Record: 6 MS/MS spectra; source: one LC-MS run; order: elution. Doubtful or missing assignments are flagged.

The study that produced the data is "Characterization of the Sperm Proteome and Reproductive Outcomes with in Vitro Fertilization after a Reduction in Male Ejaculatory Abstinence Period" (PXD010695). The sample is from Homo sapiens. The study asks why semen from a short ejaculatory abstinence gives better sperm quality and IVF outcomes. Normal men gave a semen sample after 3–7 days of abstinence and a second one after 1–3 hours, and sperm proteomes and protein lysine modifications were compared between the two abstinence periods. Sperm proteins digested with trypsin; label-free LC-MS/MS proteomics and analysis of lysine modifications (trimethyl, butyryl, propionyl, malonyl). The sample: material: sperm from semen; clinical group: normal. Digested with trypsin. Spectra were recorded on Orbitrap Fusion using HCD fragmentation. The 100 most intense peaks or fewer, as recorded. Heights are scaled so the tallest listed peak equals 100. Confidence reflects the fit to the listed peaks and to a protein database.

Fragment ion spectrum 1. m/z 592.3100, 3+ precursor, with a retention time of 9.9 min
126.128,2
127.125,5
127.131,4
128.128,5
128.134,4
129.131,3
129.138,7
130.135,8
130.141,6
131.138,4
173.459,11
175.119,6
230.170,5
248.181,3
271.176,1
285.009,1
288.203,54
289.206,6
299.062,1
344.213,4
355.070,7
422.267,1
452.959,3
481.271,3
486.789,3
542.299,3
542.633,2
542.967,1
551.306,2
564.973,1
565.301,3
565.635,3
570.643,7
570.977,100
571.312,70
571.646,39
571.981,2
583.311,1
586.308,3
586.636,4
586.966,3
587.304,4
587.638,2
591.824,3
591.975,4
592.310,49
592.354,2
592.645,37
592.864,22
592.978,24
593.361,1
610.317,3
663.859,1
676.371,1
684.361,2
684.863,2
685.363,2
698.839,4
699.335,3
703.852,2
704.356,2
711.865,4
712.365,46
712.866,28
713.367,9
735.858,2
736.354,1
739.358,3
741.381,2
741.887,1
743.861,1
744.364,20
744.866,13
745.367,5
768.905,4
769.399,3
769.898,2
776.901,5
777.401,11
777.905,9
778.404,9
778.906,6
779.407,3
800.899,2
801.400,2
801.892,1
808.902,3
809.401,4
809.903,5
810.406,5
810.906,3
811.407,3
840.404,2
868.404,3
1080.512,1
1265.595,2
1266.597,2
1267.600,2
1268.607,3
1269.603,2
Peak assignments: {"175.119": "y1 +R", "288.203": "y2 +L", "583.311": "y7++", "344.213": "b1 +[+229.1629]-N", "481.271": "b2 +H", "610.317": "b3 +E", "739.358": "b4 +E", "868.404": "b5 +E", "744.364": "b8++ +M[+15.9949]K[+229.1629]D", "800.899": "b9++ +L", "271.176": "y2-NH3", "551.306": "y7-CH4SO++", "735.858": "b8-NH3++", "840.404": "a5", "570.977": "prec-CH4SO+++", "586.308": "prec-H2O+++", "586.636": "prec-NH3+++", "592.310": "prec+++", "230.170": "cleaved tag", "126.128": "tag reporter", "127.125": "tag reporter", "127.131": "tag reporter", "128.128": "tag reporter", "128.134": "tag reporter", "129.131": "tag reporter", "129.138": "tag reporter", "130.135": "tag reporter", "130.141": "tag reporter", "131.138": "tag reporter", "289.206": "y2 isotope", "571.312": "prec-CH4SO+++ isotope", "571.646": "prec-CH4SO+++ 2nd isotope", "571.981": "prec-CH4SO+++ 3rd isotope", "586.966": "prec-NH3+++ isotope", "587.304": "prec-NH3+++ 2nd isotope", "587.638": "prec-NH3+++ 3rd isotope", "592.645": "prec+++ isotope", "592.978": "prec+++ 2nd isotope", "736.354": "b8-NH3++ isotope", "744.866": "b8++ isotope", "745.367": "b8++ 2nd isotope", "801.400": "b9++ isotope"}
Rank 1: [+229.1629]-NHEEEM[+15.9949]K[+229.1629]DLR
Confidence in the match: confident, 99%
Other contenders: none
Mass error: -0.2 ppm | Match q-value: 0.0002 | Taxon: Homo sapiens | Neutral mass: 1773.908 Da

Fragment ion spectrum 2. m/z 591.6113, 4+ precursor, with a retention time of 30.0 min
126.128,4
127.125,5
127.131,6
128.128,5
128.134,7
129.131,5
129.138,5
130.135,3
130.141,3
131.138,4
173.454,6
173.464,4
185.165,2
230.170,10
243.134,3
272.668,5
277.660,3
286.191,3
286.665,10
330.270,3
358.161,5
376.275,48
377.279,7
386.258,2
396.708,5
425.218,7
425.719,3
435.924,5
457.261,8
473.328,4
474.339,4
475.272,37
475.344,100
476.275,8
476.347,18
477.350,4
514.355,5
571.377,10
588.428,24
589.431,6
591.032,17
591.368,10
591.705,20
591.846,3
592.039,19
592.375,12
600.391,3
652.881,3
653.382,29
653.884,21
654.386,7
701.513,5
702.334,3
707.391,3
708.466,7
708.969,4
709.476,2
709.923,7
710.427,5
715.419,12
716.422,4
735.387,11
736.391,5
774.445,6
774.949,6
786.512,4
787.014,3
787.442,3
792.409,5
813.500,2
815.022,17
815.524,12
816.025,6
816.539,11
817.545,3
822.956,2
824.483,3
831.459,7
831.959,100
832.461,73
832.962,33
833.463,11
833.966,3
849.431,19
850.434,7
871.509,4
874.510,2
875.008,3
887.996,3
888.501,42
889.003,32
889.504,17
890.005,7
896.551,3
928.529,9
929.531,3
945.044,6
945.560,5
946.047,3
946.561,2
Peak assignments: {"376.275": "y1 +K[+229.1629]", "475.344": "y2 +V", "588.428": "y3 +I", "701.513": "y4 +L", "816.539": "y5 +D", "708.466": "y8++ +K[+229.1629]LE", "786.512": "y10++ +GV", "815.022": "y11++ +G", "896.551": "y12++ +Y", "475.272": "b3 +[+229.1629]-GST", "735.387": "b5 +PY", "792.409": "b6 +G", "849.431": "b7 +G", "653.382": "b9++ +VK[+229.1629]", "709.923": "b10++ +L", "774.445": "b11++ +E", "831.959": "b12++ +D", "888.501": "b13++ +L", "945.044": "b14++ +I", "457.261": "b3-H2O", "822.956": "b12-H2O++", "707.391": "a5", "243.134": "int. LE", "358.161": "int. LED", "514.355": "int. GVK[+229.1629]", "571.377": "int. GGVK[+229.1629]", "600.391": "int. K[+229.1629]LE", "715.419": "int. K[+229.1629]LED", "230.170": "cleaved tag", "126.128": "tag reporter", "127.125": "tag reporter", "127.131": "tag reporter", "128.128": "tag reporter", "128.134": "tag reporter", "129.131": "tag reporter", "129.138": "tag reporter", "130.135": "tag reporter", "130.141": "tag reporter", "131.138": "tag reporter", "377.279": "y1 isotope", "476.275": "b3 isotope", "476.347": "y2 isotope", "477.350": "y2 2nd isotope", "589.431": "y3 isotope", "653.884": "b9++ isotope", "654.386": "b9++ 2nd isotope", "708.969": "y8++ isotope", "709.476": "y8++ 2nd isotope", "710.427": "b10++ isotope", "716.422": "int. K[+229.1629]LED isotope", "736.391": "b5 isotope", "774.949": "b11++ isotope", "787.014": "y10++ isotope", "815.524": "y11++ isotope", "816.025": "y11++ 2nd isotope", "817.545": "y5 isotope", "832.461": "b12++ isotope", "832.962": "b12++ 2nd isotope", "833.463": "b12++ 3rd isotope", "850.434": "b7 isotope", "889.003": "b13++ isotope", "889.504": "b13++ 2nd isotope", "890.005": "b13++ 3rd isotope"}
Rank 1: [+229.1629]-GSTPYGGVK[+229.1629]LEDLIVK[+229.1629]
Confidence in the match: confident, 99%
Other contenders: none
Mass error: +3.4 ppm | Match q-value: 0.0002 | Taxon: Homo sapiens | Neutral mass: 2362.416 Da

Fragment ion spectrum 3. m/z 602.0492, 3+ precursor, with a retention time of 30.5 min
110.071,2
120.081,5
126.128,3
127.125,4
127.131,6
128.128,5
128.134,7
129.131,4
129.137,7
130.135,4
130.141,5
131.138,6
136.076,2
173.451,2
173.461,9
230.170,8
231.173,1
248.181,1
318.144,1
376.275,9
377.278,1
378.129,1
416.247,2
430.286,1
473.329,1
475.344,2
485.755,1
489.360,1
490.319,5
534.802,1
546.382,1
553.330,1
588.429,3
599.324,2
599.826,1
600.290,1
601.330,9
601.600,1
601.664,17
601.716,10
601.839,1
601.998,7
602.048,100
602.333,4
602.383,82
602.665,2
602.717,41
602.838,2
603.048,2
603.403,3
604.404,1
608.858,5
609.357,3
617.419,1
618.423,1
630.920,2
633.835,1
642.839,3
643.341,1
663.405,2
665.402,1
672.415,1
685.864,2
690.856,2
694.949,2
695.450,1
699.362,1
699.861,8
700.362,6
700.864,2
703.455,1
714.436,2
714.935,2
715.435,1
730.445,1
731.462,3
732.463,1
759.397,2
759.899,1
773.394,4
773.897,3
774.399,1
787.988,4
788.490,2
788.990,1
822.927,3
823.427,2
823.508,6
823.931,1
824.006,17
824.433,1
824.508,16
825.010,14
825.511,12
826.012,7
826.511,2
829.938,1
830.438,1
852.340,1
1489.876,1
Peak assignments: {"376.275": "y1 +K[+229.1629]", "475.344": "y2 +V", "588.429": "y3 +L", "703.455": "y4 +D", "630.920": "y7++ +SLK[+229.1629]", "694.949": "y8++ +Q", "416.247": "b1 +[+229.1629]-W", "608.858": "b6++", "665.402": "b7++ +L", "602.048": "prec+++", "230.170": "cleaved tag", "126.128": "tag reporter", "127.125": "tag reporter", "127.131": "tag reporter", "128.128": "tag reporter", "128.134": "tag reporter", "129.131": "tag reporter", "129.137": "tag reporter", "130.135": "tag reporter", "130.141": "tag reporter", "131.138": "tag reporter", "231.173": "cleaved tag isotope", "377.278": "y1 isotope", "602.383": "prec+++ isotope", "602.717": "prec+++ 2nd isotope", "603.048": "prec+++ 3rd isotope", "609.357": "b6++ isotope", "695.450": "y8++ isotope"}
Rank 1: [+229.1629]-WQSLK[+229.1629]DLVK[+229.1629]
Confidence in the match: confident, 99%
Other contenders: none
Mass error: +1.7 ppm | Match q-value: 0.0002 | Taxon: Homo sapiens | Neutral mass: 1803.126 Da

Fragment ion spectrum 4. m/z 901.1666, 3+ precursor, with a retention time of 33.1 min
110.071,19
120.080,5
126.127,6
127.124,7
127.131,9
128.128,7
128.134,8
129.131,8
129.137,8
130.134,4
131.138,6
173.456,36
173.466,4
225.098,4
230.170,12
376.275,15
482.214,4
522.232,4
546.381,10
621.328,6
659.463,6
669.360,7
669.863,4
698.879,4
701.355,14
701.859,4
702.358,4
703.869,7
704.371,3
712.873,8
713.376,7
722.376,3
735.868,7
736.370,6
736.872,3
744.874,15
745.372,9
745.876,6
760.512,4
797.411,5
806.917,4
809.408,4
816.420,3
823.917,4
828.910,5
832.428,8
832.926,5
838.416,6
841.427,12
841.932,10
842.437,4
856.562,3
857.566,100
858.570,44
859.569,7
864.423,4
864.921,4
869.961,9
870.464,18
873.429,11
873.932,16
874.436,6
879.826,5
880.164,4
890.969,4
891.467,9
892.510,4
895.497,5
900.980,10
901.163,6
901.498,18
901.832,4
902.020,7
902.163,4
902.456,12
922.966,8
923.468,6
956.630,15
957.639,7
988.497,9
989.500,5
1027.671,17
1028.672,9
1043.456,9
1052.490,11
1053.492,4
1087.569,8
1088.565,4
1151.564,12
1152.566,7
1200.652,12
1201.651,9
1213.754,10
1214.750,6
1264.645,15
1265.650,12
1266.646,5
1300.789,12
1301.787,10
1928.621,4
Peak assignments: {"376.275": "y1 +K[+229.1629]", "546.381": "y3 +GL", "659.463": "y4 +L", "760.512": "y5 +T", "857.566": "y6 +P", "956.630": "y7 +V", "1027.671": "y8 +A", "1213.754": "y9 +W", "1300.789": "y10 +S", "621.328": "b3 +[+229.1629]-M[+15.9949]MI", "722.376": "b4 +T", "809.408": "b5 +S", "1052.490": "b7 +QD", "1151.564": "b8 +V", "1264.645": "b9 +L", "701.355": "b10++ +H", "744.874": "b11++ +S", "873.429": "b13++ +WA", "922.966": "b14++ +V", "988.497": "b7-CH4SO", "1087.569": "b8-CH4SO", "1200.652": "b9-CH4SO", "735.868": "b11-H2O++", "828.910": "b12-H2O++", "864.423": "b13-H2O++", "879.826": "prec-CH4SO+++", "901.163": "prec+++", "225.098": "int. HS", "482.214": "int. HSWA", "110.071": "imm H", "230.170": "cleaved tag", "126.127": "tag reporter", "127.124": "tag reporter", "127.131": "tag reporter", "128.128": "tag reporter", "128.134": "tag reporter", "129.131": "tag reporter", "129.137": "tag reporter", "130.134": "tag reporter", "131.138": "tag reporter", "701.859": "b10++ isotope", "702.358": "b10++ 2nd isotope", "736.370": "b11-H2O++ isotope", "736.872": "b11-H2O++ 2nd isotope", "745.372": "b11++ isotope", "745.876": "b11++ 2nd isotope", "858.570": "y6 isotope", "859.569": "y6 2nd isotope", "864.921": "b13-H2O++ isotope", "873.932": "b13++ isotope", "874.436": "b13++ 2nd isotope", "880.164": "prec-CH4SO+++ isotope", "923.468": "b14++ isotope", "957.639": "y7 isotope", "989.500": "b7-CH4SO isotope", "1028.672": "y8 isotope", "1053.492": "b7 isotope", "1088.565": "b8-CH4SO isotope", "1152.566": "b8 isotope", "1201.651": "b9-CH4SO isotope", "1214.750": "y9 isotope", "1265.650": "b9 isotope", "1266.646": "b9 2nd isotope", "1301.787": "y10 isotope"}
Rank 1: [+229.1629]-M[+15.9949]MITSQDVLHSWAVPTLGLK[+229.1629]
Confidence in the match: leaning, 80%
Other contenders: [+229.1629]-MM[+15.9949]ITSQDVLHSWAVPTLGLK[+229.1629] [doubtful, 15%]
These differ only in where the modification sits.
Taxon: Homo sapiens | Neutral mass: 2700.478 Da

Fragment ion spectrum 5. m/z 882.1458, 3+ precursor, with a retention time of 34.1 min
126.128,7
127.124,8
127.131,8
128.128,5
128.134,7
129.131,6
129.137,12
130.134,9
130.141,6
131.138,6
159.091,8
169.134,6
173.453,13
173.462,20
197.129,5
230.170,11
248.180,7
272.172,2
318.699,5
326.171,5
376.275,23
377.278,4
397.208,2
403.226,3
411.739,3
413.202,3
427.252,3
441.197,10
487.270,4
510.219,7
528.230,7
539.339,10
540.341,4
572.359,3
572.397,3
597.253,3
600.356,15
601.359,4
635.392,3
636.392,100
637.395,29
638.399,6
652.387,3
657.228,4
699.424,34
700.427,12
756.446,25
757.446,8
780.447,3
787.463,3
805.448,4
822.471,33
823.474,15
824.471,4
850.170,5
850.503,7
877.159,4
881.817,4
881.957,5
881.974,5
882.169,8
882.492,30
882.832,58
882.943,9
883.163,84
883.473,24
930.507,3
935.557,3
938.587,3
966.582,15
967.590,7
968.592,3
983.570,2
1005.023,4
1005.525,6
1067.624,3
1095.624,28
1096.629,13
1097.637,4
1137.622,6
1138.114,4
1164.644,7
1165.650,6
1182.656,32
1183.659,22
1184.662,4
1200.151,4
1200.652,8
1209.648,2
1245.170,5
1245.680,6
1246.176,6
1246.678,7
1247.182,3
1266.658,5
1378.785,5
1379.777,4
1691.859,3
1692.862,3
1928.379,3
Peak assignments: {"376.275": "y1 +K[+229.1629]", "539.339": "y2 +Y", "636.392": "y3 +P", "318.699": "y3++", "822.471": "y4 +W", "411.739": "y4++", "935.557": "y5 +L", "1137.622": "y7 +DS", "1266.658": "y8 +E", "487.270": "b2 +[+229.1629]-EQ", "600.356": "b3 +I", "699.424": "b4 +V", "756.446": "b5 +G", "966.582": "b7 +PL", "1095.624": "b8 +E", "1182.656": "b9 +S", "1378.785": "b11 +PV", "805.448": "y4-NH3", "403.226": "y4-NH3++", "1164.644": "b9-H2O", "1691.859": "b14-H2O", "572.359": "a3", "938.587": "a7", "1067.624": "a8", "169.134": "int. PV-CO", "197.129": "int. PV", "326.171": "int. PVE", "397.208": "int. GPLE", "413.202": "int. ESPV", "441.197": "int. PVED", "528.230": "int. PVEDS", "159.091": "imm W", "230.170": "cleaved tag", "126.128": "tag reporter", "127.124": "tag reporter", "127.131": "tag reporter", "128.128": "tag reporter", "128.134": "tag reporter", "129.131": "tag reporter", "129.137": "tag reporter", "130.134": "tag reporter", "130.141": "tag reporter", "131.138": "tag reporter", "377.278": "y1 isotope", "540.341": "y2 isotope", "601.359": "b3 isotope", "637.395": "y3 isotope", "638.399": "y3 2nd isotope", "700.427": "b4 isotope", "757.446": "b5 isotope", "823.474": "y4 isotope", "824.471": "y4 2nd isotope", "967.590": "b7 isotope", "968.592": "b7 2nd isotope", "1096.629": "b8 isotope", "1097.637": "b8 2nd isotope", "1165.650": "b9-H2O isotope", "1183.659": "b9 isotope", "1184.662": "b9 2nd isotope", "1379.777": "b11 isotope", "1692.862": "b14-H2O isotope"}
Rank 1: [+229.1629]-EQIVGPLESPVEDSLWPYK[+229.1629]
Confidence in the match: confident, 99%
Other contenders: none
Mass error: -1.7 ppm | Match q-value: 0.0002 | Taxon: Homo sapiens | Neutral mass: 2643.416 Da

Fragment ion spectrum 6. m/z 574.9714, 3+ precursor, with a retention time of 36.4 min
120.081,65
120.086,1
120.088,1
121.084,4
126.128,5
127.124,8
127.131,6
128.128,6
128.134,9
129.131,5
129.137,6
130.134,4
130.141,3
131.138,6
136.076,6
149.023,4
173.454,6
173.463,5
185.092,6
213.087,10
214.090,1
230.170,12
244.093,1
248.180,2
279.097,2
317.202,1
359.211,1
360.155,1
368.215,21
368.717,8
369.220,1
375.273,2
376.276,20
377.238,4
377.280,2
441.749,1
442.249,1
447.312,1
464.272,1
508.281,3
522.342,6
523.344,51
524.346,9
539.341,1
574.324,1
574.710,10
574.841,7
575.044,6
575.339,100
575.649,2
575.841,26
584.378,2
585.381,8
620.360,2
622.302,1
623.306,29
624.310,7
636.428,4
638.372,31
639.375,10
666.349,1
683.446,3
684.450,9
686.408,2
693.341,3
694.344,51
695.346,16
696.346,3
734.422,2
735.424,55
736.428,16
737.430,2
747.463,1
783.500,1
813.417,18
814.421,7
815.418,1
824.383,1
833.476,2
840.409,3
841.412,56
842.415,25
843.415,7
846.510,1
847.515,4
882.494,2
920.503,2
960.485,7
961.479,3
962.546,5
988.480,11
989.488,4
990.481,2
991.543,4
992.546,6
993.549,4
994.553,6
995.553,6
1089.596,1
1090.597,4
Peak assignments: {"376.276": "y1 +K[+229.1629]", "523.344": "y2 +F", "638.372": "y3 +D", "735.424": "y4 +P", "368.215": "y4++", "882.494": "y5 +F", "441.749": "y5++", "377.238": "b1 +[+229.1629]-F", "508.281": "b2 +M", "623.306": "b3 +D", "694.344": "b4 +A", "841.412": "b5 +F", "988.480": "b6 +F", "620.360": "y3-H2O", "359.211": "y4-H2O++", "666.349": "a4", "813.417": "a5", "960.485": "a6", "185.092": "int. PD-CO", "213.087": "int. PD", "360.155": "int. FPD", "120.081": "imm F", "230.170": "cleaved tag", "126.128": "tag reporter", "127.124": "tag reporter", "127.131": "tag reporter", "128.128": "tag reporter", "128.134": "tag reporter", "129.131": "tag reporter", "129.137": "tag reporter", "130.134": "tag reporter", "130.141": "tag reporter", "131.138": "tag reporter", "121.084": "imm F isotope", "214.090": "int. PD isotope", "368.717": "y4++ isotope", "369.220": "y4++ 2nd isotope", "377.280": "y1 isotope", "442.249": "y5++ isotope", "524.346": "y2 isotope", "624.310": "b3 isotope", "639.375": "y3 isotope", "695.346": "b4 isotope", "696.346": "b4 2nd isotope", "736.428": "y4 isotope", "737.430": "y4 2nd isotope", "814.421": "a5 isotope", "815.418": "a5 2nd isotope", "842.415": "b5 isotope", "843.415": "b5 2nd isotope", "961.479": "a6 isotope", "989.488": "b6 isotope"}
Rank 1: [+229.1629]-FMDAFFPDFK[+229.1629]
Confidence in the match: confident, 99%
Other contenders: none
Mass error: +1.8 ppm | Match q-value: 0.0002 | Taxon: Homo sapiens | Neutral mass: 1721.892 Da